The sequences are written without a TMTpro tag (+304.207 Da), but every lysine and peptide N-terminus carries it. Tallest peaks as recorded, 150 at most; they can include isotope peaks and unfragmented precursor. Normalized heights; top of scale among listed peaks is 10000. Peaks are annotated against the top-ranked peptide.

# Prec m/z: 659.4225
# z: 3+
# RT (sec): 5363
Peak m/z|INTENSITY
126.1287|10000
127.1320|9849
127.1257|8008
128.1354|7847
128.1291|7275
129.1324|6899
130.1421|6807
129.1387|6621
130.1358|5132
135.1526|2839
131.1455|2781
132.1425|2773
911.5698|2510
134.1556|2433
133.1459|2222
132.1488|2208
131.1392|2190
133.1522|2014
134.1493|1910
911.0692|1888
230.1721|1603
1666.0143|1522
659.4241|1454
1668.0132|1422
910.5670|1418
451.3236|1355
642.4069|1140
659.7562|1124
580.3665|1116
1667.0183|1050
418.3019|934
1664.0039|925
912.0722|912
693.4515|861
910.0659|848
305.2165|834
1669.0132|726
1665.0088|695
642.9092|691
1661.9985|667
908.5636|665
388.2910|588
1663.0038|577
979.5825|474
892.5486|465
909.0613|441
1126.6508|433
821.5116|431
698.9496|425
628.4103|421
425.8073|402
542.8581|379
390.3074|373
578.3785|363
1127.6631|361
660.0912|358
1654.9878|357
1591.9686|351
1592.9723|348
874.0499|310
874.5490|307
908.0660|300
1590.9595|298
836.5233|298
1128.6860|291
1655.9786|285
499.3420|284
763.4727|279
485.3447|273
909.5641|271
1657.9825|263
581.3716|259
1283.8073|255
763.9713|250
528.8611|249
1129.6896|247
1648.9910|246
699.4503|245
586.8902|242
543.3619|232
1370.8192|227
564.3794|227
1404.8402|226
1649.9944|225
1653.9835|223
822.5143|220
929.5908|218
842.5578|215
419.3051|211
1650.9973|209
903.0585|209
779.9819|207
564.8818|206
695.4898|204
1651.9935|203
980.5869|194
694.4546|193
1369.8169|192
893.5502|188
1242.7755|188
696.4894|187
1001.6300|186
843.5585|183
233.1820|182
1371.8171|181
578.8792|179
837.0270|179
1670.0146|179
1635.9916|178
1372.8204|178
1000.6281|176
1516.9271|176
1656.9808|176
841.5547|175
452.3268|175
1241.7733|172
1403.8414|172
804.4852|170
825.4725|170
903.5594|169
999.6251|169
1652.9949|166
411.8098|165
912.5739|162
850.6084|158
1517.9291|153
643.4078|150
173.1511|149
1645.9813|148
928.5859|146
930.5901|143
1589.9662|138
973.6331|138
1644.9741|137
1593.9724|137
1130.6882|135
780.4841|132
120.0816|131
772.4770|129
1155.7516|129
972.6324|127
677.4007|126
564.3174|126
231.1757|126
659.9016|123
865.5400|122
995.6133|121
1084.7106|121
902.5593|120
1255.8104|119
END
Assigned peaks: y1 +K 451.3236; y2 +E 580.3665; y3 +L 693.4515; y4 +Q 821.5116; y5 +A 892.5486; y6 +S 979.5825; y7 +F 1126.6508; y8(2+) +K 779.9819; b1 +L 418.3019; b2 +K 850.6084; b2(2+) 425.8073; b3(2+) +F 499.3420; b4 +S 1084.7106; b4(2+) 542.8581; b5 +A 1155.7516; b5(2+) 578.3785; b6 +Q 1283.8073; b6(2+) 642.4069; b7(2+) +L 698.9496; b8(2+) +E 763.4727; y4-NH3 804.4852; a1 390.3074; a6 1255.8104; p(3+) 659.4241; Imm-F 120.0816; cleaved tag 305.2165; reporter ion 126.1287; reporter ion 127.1257; reporter ion 127.1320; reporter ion 128.1291; reporter ion 128.1354; reporter ion 129.1324; reporter ion 129.1387; reporter ion 130.1358; reporter ion 130.1421; reporter ion 131.1392; reporter ion 131.1455; reporter ion 132.1425; reporter ion 132.1488; reporter ion 133.1459; reporter ion 133.1522; reporter ion 134.1493; reporter ion 134.1556; reporter ion 135.1526; b1 13C 419.3051; y1 13C 452.3268; b4(2+) 13C 543.3619; b5(2+) 13C 578.8792; y2 13C 581.3716; b6(2+) 13C 642.9092; b6(2+) 13C2 643.4078; p(3+) 13C 659.7562; p(3+) 13C2 660.0912; y3 13C 694.4546; b7(2+) 13C 699.4503; b8(2+) 13C 763.9713; y8(2+) 13C 780.4841; y4 13C 822.5143; y5 13C 893.5502; y6 13C 980.5869; y7 13C 1127.6631
Rank 1: LKFSAQLEK
Conf.: 0.99
Alternatives: n/a
Mods: only the fixed ones
Molecular formula: C73[13C]21H157N15[15N]6O23
Matched intensity: 77%
Backbone bonds with an ion: 8 of 8
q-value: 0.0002
Protein: Glycogen phosphorylase, brain form (Pygb, Q8CI94)
Precursor neutral mass: 1975.246 Da

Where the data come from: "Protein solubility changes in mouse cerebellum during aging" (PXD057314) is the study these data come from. The sample originates from Mus musculus. Recorded for this sample: run type: fraction series; material: cerebellum; fraction: 42. Proteins were cut into peptides with trypsin. Acquisition details: instrument Orbitrap Exploris 480, fragmentation HCD.